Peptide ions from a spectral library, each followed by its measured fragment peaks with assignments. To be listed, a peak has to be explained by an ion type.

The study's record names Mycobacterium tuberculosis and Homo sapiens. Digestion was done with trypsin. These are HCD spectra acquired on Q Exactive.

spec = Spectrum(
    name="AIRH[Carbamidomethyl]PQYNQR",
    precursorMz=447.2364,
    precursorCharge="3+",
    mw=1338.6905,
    mz_array=[110.071, 112.087, 136.075, 157.133, 175.118, 226.118, 268.158, 341.228, 380.713, 417.218, 569.776, 578.290, 580.282, 691.315, 708.340, 788.367, 805.393],
    intensity_array=[73, 75, 66, 297, 177, 88, 999, 82, 80, 54, 62, 96, 183, 53, 49, 70, 719],
    ann=["immonium H", "immonium R-NH3", "immonium Y", "a2", "y1", "internal PQ", "b4(2+)", "b3", "b6(2+)", "y3", "y8-NH3(2+)", "y8(2+)", "y4", "y5-NH3", "y5", "y6-NH3", "y6"]
)
ID confidence: probable